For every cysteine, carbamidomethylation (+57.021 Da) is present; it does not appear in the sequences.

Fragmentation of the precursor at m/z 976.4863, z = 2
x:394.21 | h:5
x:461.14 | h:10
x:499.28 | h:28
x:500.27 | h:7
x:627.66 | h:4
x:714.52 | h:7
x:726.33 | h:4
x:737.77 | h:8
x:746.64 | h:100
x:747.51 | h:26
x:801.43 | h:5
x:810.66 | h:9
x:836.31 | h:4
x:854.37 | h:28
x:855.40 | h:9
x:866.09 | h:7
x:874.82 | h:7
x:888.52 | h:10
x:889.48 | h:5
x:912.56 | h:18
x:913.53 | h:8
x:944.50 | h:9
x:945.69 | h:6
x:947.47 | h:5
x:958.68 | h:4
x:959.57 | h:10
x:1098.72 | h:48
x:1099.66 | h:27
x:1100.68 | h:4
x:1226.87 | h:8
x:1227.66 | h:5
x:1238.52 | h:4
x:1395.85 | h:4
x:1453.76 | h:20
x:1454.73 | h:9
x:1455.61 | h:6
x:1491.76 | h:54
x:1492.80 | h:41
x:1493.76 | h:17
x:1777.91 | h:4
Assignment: GM[+15.9949]QQPPAQPLSSSQPNLR, probability 99%
Formula: C81H134N26O28S | Monoisotopic mass: 1950.9582 Da | Precursor error: -0.1 ppm | Explained intensity: 76% | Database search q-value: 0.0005
Peak labels:
x:394.21 | h:5 | assignment:unknown
x:461.14 | h:10 | assignment:b4
x:499.28 | h:28 | assignment:y4
x:500.27 | h:7 | assignment:y4 isotope
x:627.66 | h:4 | assignment:y5
x:714.52 | h:7 | assignment:y6
x:726.33 | h:4 | assignment:b7
x:737.77 | h:8 | assignment:unknown
x:746.64 | h:100 | assignment:y14++
x:747.51 | h:26 | assignment:unknown
x:801.43 | h:5 | assignment:y7
x:810.66 | h:9 | assignment:y15++
x:836.31 | h:4 | assignment:b8-H2O
x:854.37 | h:28 | assignment:b8
x:855.40 | h:9 | assignment:b8 isotope
x:866.09 | h:7 | assignment:unknown
x:874.82 | h:7 | assignment:y16++
x:888.52 | h:10 | assignment:y8
x:889.48 | h:5 | assignment:y8 isotope
x:912.56 | h:18 | assignment:unknown
x:913.53 | h:8 | assignment:unknown
x:944.50 | h:9 | assignment:unknown
x:945.69 | h:6 | assignment:unknown
x:947.47 | h:5 | assignment:unknown
x:958.68 | h:4 | assignment:unknown
x:959.57 | h:10 | assignment:unknown
x:1098.72 | h:48 | assignment:y10
x:1099.66 | h:27 | assignment:y10 isotope
x:1100.68 | h:4 | assignment:unknown
x:1226.87 | h:8 | assignment:y11
x:1227.66 | h:5 | assignment:unknown
x:1238.52 | h:4 | assignment:b12
x:1395.85 | h:4 | assignment:unknown
x:1453.76 | h:20 | assignment:b14
x:1454.73 | h:9 | assignment:b14 isotope
x:1455.61 | h:6 | assignment:unknown
x:1491.76 | h:54 | assignment:y14
x:1492.80 | h:41 | assignment:y14 isotope
x:1493.76 | h:17 | assignment:unknown
x:1777.91 | h:4 | assignment:b17

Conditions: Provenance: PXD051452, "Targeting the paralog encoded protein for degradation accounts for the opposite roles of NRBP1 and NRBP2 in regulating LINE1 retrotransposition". Sample: Homo sapiens. Recorded for this sample: strain: MCF-7; material: cells; extract: immunoprecipitate, in-gel trypsin digest. For digestion, trypsin was used. Low-resolution MS/MS; allow 0.5 m/z on fragment masses.